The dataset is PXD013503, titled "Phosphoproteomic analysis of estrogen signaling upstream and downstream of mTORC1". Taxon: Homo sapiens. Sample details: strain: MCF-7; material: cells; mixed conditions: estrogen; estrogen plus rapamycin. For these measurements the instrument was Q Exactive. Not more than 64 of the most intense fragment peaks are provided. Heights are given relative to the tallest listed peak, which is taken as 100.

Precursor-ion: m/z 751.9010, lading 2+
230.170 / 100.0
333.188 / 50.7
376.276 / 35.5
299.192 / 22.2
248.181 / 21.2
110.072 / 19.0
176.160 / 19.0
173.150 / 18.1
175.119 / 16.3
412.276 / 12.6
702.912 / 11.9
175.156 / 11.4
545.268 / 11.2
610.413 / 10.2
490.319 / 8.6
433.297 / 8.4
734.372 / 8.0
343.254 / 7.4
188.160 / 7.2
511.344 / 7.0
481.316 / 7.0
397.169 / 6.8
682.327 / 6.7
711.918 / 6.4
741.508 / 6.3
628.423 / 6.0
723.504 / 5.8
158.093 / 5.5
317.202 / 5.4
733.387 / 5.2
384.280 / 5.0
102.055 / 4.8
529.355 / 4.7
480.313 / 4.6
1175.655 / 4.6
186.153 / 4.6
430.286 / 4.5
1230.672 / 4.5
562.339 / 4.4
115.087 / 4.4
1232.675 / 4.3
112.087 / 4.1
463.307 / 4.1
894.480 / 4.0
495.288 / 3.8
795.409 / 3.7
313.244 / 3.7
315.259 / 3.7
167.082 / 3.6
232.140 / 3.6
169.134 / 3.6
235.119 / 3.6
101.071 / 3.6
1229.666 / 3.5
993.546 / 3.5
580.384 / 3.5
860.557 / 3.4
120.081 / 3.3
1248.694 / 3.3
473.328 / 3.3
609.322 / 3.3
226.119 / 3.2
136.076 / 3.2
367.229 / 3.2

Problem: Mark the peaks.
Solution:
y1	175.119
y2	232.140
y3	333.188
y5	545.268
y6	682.327
y7	795.409
y8	894.480
y9	993.546
b1	397.169
b3	609.322
y1-17	158.093
b2-98	412.276
b3-98	511.344
b4-98	610.413
b5-98	723.504
b6-98	860.557
precursor-98(2+)	702.912
immonium H	110.072
immonium R-17	112.087
whole tag	230.170

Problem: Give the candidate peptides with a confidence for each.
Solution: (+229.16)-S(+79.97)IVVIHPDTGR 0.99

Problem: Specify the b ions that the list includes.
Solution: b1 and b3.

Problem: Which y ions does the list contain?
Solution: y1, y2, y3, y5, y6, y7, y8 and y9.